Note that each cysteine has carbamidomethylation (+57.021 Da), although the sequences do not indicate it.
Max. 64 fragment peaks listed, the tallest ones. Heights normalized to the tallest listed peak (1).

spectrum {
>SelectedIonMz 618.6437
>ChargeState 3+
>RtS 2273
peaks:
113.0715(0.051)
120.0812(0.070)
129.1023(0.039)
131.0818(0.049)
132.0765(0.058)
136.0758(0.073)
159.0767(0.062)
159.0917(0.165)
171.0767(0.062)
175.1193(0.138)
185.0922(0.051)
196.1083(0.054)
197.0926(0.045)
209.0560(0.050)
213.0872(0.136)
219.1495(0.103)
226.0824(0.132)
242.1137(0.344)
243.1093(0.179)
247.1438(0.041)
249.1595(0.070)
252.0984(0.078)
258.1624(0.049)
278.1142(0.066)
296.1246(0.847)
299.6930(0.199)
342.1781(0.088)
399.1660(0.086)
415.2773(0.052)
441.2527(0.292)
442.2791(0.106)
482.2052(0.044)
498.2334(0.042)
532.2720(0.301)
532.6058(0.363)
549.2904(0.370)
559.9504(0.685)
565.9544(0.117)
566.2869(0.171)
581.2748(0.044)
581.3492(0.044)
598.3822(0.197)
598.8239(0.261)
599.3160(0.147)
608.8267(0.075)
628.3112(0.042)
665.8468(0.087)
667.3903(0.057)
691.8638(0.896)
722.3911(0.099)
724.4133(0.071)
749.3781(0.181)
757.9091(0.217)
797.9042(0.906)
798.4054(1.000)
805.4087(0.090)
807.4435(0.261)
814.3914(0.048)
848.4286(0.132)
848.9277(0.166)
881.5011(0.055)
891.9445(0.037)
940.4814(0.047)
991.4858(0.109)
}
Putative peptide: ASTPDWVSEGPQ[+0.9840]PGLRR
Estimated confidence: very high, 99%
Error: +1.3 ppm
Intensity explained: 63%
Bond coverage: 10 of 16
Protein: Mitotic interactor and substrate of PLK1 (MISP, Q8IVT2)
Taxon: Homo sapiens
Precursor neutral mass: 1852.909 Da
Order taken from the database: S8-E9, G10-Q12, P13-R16
Interpreted peaks: 131.0818 a2, 159.0767 b2, 159.0917 imm(W), 175.1193 y1, 185.0922 int(PD-CO), 213.0872 int(PD), 242.1137 b3-H2O, 299.6930 y5++, 399.1660 int(PDW), 441.2527 y8++, 498.2334 int(PDWV), 532.2720 y14+++, 532.6058 y14+++ isotope, 549.2904 y10++, 565.9544 y15+++, 566.2869 y15+++ isotope, 581.3492 y5-NH3, 598.3822 y5, 598.8239 y11++, 691.8638 y12++, 749.3781 y13++, 797.9042 y14++, 798.4054 y14++ isotope, 807.4435 y7-NH3, 848.4286 y15++, 848.9277 y15++ isotope, 881.5011 y8, 891.9445 y16++

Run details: The sample derives from Homo sapiens. Digest: trypsin. Fragment ions were generated by HCD.